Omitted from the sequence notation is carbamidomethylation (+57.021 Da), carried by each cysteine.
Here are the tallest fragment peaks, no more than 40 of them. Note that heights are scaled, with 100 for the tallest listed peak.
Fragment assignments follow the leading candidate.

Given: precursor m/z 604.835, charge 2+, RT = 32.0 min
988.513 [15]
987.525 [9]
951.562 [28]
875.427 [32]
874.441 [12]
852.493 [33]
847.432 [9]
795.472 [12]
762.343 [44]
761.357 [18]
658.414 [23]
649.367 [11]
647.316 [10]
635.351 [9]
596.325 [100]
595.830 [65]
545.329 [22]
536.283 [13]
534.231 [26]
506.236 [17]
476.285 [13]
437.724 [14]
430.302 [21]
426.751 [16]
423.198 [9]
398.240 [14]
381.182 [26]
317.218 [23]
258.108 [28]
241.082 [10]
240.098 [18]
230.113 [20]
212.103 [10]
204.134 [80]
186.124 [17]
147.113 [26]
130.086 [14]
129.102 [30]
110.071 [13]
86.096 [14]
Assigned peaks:
* 86.096 = immonium L/I
* 110.071 = immonium H
* 129.102 = y1-18
* 130.086 = y1-17
* 147.113 = y1
* 186.124 = y2-18
* 204.134 = y2
* 230.113 = a2
* 240.098 = b2-18
* 241.082 = b2-17
* 258.108 = b2
* 317.218 = y3
* 381.182 = b7-18(2+)
* 398.240 = y7(2+)
* 423.198 = internal EVGH
* 426.751 = y8(2+)
* 430.302 = y4
* 437.724 = b8-18(2+)
* 476.285 = y9(2+)
* 534.231 = b5-17
* 545.329 = y5
* 595.830 = p-18(2+)
* 596.325 = p-17(2+)
* 647.316 = b6-17
* 658.414 = y6
* 761.357 = b7-18
* 762.343 = b7-17
* 795.472 = y7
* 852.493 = y8
* 874.441 = b8-18
* 875.427 = b8-17
* 951.562 = y9
* 987.525 = b9-18
* 988.513 = b9-17
Proposed peptide: QEVGHIDLLGK
Confidence: 0.99
PTMs: none | Chemical formula: C53H89N15O17 | Monoisotopic mass: 1207.6561 Da | Matched intensity: 93% | Bond coverage: 9 of 10 | Precursor neutral mass: 1207.655 Da

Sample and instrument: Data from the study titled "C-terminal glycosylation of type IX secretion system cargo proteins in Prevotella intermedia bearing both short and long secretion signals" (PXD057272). In terms of species, the sample is from Prevotella intermedia ATCC 25611 = DSM 20706. Recorded for this sample: strain: ATCC 25611; medium: brain-heart infusion and tryptic soy broth with hemin, vitamin K and cysteine; time: 24 h growth. Protease: trypsin. Spectrometer: Orbitrap Fusion Lumos.